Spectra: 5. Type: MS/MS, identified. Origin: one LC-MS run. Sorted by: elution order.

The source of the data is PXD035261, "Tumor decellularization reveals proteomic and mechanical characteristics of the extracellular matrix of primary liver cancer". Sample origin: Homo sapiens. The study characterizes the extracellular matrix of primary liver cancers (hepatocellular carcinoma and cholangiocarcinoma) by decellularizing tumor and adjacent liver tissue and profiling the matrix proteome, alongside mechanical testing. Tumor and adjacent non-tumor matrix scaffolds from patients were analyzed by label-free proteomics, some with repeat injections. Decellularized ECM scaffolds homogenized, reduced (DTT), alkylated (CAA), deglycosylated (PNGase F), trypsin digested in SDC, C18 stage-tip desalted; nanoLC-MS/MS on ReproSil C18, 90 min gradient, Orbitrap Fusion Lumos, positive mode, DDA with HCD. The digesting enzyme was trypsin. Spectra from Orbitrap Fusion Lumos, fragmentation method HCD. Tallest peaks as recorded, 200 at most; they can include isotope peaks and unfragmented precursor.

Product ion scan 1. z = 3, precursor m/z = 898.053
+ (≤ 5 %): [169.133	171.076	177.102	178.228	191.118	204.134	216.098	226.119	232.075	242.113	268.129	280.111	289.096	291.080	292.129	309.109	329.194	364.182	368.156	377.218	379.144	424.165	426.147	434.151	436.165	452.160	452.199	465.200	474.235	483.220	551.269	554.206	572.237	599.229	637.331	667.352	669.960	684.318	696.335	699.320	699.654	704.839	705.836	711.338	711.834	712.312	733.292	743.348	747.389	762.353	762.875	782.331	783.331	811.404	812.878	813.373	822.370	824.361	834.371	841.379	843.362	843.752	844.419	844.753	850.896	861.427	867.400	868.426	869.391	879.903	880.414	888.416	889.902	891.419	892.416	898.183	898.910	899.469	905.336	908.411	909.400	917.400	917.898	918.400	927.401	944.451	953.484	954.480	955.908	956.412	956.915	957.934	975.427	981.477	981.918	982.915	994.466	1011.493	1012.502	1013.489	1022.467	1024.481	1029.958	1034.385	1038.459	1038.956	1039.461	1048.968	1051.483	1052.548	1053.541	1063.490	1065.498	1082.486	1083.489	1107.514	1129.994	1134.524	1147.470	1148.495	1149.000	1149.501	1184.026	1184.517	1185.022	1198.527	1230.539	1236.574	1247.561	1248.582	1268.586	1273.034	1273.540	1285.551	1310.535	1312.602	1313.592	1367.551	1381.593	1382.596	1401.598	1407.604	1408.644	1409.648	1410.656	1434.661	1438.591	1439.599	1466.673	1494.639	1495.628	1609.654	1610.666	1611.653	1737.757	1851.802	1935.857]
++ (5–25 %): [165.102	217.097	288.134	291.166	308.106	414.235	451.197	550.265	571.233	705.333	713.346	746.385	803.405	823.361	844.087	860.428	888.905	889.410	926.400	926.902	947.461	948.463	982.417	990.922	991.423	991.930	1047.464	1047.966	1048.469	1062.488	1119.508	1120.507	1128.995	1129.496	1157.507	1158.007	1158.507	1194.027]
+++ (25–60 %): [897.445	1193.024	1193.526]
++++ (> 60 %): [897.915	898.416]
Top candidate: FC[Carbamidomethyl]AGYLEGGKDSC[Carbamidomethyl]QGDSGGPVVC[Carbamidomethyl]SGK
Certainty: 0.99
Also possible: -
Chemical formula: C110H170N32O41S3
Cleavages seen: 22 of 25
Residues the ladder does not order: P20-V21, G25-K26
Explained peaks: 204.134 y2 | 291.166 y3 | 451.197 y4 | 550.265 y5 | 746.385 y7 | 803.405 y8 | 860.428 y9 | 947.461 y10 | 474.235 y10^2+ | 1062.488 y11 | 1119.508 y12 | 1247.561 y13 | 1407.604 y14 | 1494.639 y15 | 1609.654 y16 | 1737.757 y17 | 1851.802 y19 | 926.400 y19^2+ | 990.922 y20^2+ | 1047.464 y21^2+ | 1128.995 y22^2+ | 1157.507 y23^2+ | 1193.024 y24^2+ | 1273.034 y25^2+ | 308.106 b2 | 379.144 b3 | 436.165 b4 | 599.229 b5 | 712.312 b6 | 1198.527 b11 | 1285.551 b12 | 217.097 y4-18^2+ | 1230.539 y13-17 | 917.400 y19-18^2+ | 981.918 y20-18^2+ | 1038.459 y21-18^2+ | 1148.495 y23-18^2+ | 1184.026 y24-18^2+ | 1184.517 y24-17^2+ | 280.111 a2 | 571.233 a5 | 684.318 a6 | 232.075 internal-C[Carbamidomethyl]A | 289.096 internal-C[Carbamidomethyl]Q | 292.129 internal-AGY | 452.160 internal-C[Carbamidomethyl]AGY | 309.109 b2 iso1 | 452.199 y4 iso1 | 551.269 y5 iso1 | 572.237 a5 iso1 | 747.389 y7 iso1 | 861.427 y9 iso1 | 917.898 y19-18^2+ iso1 | 918.400 y19-18^2+ iso2 | 926.902 y19^2+ iso1 | 927.401 y19^2+ iso2 | 948.463 y10 iso1 | 982.417 y20-18^2+ iso1 | 982.915 y20-18^2+ iso2 | 991.423 y20^2+ iso1 | 991.930 y20^2+ iso2 | 1038.956 y21-18^2+ iso1 | 1039.461 y21-18^2+ iso2 | 1047.966 y21^2+ iso1 | 1048.469 y21^2+ iso2 | 1048.968 y21^2+ iso3 | 1063.490 y11 iso1 | 1120.507 y12 iso1 | 1129.496 y22^2+ iso1 | 1129.994 y22^2+ iso2 | 1149.000 y23-18^2+ iso1 | 1149.501 y23-18^2+ iso2 | 1158.007 y23^2+ iso1 | 1158.507 y23^2+ iso2 | 1185.022 y24-17^2+ iso1 | 1193.526 y24^2+ iso1 | 1194.027 y24^2+ iso2 | 1273.540 y25^2+ iso1 | 1610.666 y16 iso1

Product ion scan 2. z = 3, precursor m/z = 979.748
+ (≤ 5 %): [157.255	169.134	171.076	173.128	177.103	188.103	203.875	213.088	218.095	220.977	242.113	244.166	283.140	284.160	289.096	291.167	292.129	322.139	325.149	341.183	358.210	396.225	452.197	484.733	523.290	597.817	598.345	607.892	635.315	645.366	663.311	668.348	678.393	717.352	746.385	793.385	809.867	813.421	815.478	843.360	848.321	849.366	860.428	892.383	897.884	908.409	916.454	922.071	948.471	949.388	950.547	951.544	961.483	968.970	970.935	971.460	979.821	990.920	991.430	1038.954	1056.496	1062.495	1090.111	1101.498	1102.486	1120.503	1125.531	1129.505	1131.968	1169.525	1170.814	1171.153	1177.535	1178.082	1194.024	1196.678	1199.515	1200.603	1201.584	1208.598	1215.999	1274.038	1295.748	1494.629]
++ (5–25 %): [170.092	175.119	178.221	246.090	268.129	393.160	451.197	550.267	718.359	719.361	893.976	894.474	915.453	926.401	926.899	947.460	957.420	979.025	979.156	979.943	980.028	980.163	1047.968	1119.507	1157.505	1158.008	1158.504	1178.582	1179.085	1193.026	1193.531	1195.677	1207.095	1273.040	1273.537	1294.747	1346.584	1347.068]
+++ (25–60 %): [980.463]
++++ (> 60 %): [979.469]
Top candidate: NMFC[Carbamidomethyl]AGYLEGGKDSC[Carbamidomethyl]QGDSGGPVVC[Carbamidomethyl]SGK
Certainty: 0.99
Also possible: -
Chemical formula: C119H185N35O44S4
Cleavages seen: 16 of 27
Residues the ladder does not order: N1-M2, G6-L8, G11-D13, S14-Q16, P22-V23, S26-K28
Explained peaks: 291.167 y3 | 451.197 y4 | 550.267 y5 | 746.385 y7 | 860.428 y9 | 947.460 y10 | 1062.495 y11 | 1119.507 y12 | 1494.629 y15 | 897.884 y18^2+ | 926.401 y19^2+ | 990.920 y20^2+ | 1157.505 y23^2+ | 1193.026 y24^2+ | 1273.040 y25^2+ | 1346.584 y26^2+ | 246.090 b2 | 393.160 b3 | 1101.498 y12-18 | 1102.486 y12-17 | 1038.954 y21-17^2+ | 218.095 a2 | 289.096 internal-C[Carbamidomethyl]AG | 292.129 internal-AGY | 452.197 y4 iso1 | 926.899 y19^2+ iso1 | 948.471 y10 iso1 | 991.430 y20^2+ iso1 | 1120.503 y12 iso1 | 1158.008 y23^2+ iso1 | 1158.504 y23^2+ iso2 | 1193.531 y24^2+ iso1 | 1194.024 y24^2+ iso2 | 1273.537 y25^2+ iso1 | 1274.038 y25^2+ iso2

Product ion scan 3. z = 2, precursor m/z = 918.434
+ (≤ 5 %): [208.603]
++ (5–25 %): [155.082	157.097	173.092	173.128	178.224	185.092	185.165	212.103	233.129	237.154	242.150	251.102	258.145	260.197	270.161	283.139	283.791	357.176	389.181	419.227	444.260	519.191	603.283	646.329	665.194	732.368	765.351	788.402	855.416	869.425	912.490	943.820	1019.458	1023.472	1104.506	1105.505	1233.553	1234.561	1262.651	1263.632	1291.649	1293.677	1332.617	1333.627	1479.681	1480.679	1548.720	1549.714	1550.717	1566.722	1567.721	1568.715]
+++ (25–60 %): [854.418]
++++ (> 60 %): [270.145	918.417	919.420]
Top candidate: YGGLHFSDQVEVFSPPG
Certainty: 0.90
Also possible: -
Chemical formula: C85H118N20O26
Cleavages seen: 6 of 16
Residues the ladder does not order: Y1-V10, P16-G17
Explained peaks: 173.092 y2 | 270.145 y3 | 357.176 y4 | 1104.506 b10 | 1233.553 b11 | 1332.617 b12 | 1479.681 b13 | 1566.722 b14 | 155.082 y2-18 | 1548.720 b14-18 | 1105.505 b10 iso1 | 1234.561 b11 iso1 | 1333.627 b12 iso1 | 1480.679 b13 iso1 | 1549.714 b14-18 iso1 | 1550.717 b14-18 iso2 | 1567.721 b14 iso1 | 1568.715 b14 iso2

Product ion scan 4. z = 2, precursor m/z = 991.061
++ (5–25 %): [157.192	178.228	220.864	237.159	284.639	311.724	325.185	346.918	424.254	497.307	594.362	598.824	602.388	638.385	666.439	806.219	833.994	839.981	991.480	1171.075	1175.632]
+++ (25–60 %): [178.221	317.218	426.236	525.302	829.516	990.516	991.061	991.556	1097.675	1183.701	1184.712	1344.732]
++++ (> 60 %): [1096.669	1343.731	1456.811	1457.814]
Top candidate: TPLNVLC[Carbamidomethyl]SPGIQVVSVGIK
Certainty: 0.90
Also possible: -
Chemical formula: C88H153N23O26S
Cleavages seen: 8 of 18
Residues the ladder does not order: T1-N4, P9-I11, Q12-V13, V14-V16, G17-K19
Explained peaks: 317.218 y3 | 602.388 y6 | 829.516 y8 | 1096.669 y11 | 1183.701 y12 | 1343.731 y13 | 1456.811 y14 | 426.236 b4 | 525.302 b5 | 638.385 b6 | 497.307 a5 | 991.061 precursor^2+ | 325.185 internal-PLN | 424.254 internal-PLNV | 594.362 internal-PGIQVV | 991.556 precursor^2+ iso1 | 1097.675 y11 iso1 | 1184.712 y12 iso1 | 1344.732 y13 iso1 | 1457.814 y14 iso1

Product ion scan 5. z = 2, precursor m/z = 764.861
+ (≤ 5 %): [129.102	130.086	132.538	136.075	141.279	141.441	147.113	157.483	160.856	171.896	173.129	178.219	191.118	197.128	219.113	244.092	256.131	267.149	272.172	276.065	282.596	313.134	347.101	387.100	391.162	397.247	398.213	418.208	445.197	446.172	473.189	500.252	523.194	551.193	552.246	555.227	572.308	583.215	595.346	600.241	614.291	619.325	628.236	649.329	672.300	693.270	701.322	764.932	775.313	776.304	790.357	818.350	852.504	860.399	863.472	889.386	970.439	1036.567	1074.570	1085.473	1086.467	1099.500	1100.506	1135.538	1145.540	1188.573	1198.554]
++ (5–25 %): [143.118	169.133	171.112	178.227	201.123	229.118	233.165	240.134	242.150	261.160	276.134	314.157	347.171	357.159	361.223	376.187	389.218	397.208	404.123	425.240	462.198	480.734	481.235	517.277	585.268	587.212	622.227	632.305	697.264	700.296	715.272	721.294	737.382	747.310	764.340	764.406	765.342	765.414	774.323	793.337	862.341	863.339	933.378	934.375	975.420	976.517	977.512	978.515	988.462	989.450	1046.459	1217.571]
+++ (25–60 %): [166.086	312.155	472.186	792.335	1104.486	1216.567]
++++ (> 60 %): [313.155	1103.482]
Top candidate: AVAFQDC[Carbamidomethyl]PVDLFF
Certainty: 0.99
Also possible: -
Chemical formula: C72H101N15O20S
Cleavages seen: 11 of 12
Residues the ladder does not order: A1-V2
Explained peaks: 166.086 y1 | 313.155 y2 | 737.382 y6 | 171.112 b2 | 242.150 b3 | 389.218 b4 | 517.277 b5 | 632.305 b6 | 792.335 b7 | 889.386 b8 | 988.462 b9 | 1103.482 b10 | 1216.567 b11 | 500.252 b5-17 | 614.291 b6-18 | 774.323 b7-18 | 775.313 b7-17 | 970.439 b9-18 | 1085.473 b10-18 | 1198.554 b11-18 | 143.118 a2 | 361.223 a4 | 764.340 a7 | 1188.573 a11 | 169.133 internal-PV-28 | 191.118 internal-AF-28 | 197.128 internal-PV | 201.123 internal-DL-28 | 219.113 internal-AF | 229.118 internal-DL | 233.165 internal-LF-28 | 244.092 internal-QD | 261.160 internal-LF | 276.065 internal-DC[Carbamidomethyl] | 276.134 internal-FQ | 312.155 internal-PVD | 347.171 internal-AFQ | 357.159 internal-C[Carbamidomethyl]PV | 376.187 internal-DLF | 391.162 internal-FQD | 404.123 internal-QDC[Carbamidomethyl] | 425.240 internal-PVDL | 462.198 internal-AFQD | 472.186 internal-DC[Carbamidomethyl]PV | 551.193 internal-FQDC[Carbamidomethyl] | 572.308 internal-PVDLF | 314.157 y2 iso1 | 473.189 internal-DC[Carbamidomethyl]PV iso1 | 765.342 a7 iso1 | 793.337 b7 iso1 | 1086.467 b10-18 iso1 | 1104.486 b10 iso1 | 1217.571 b11 iso1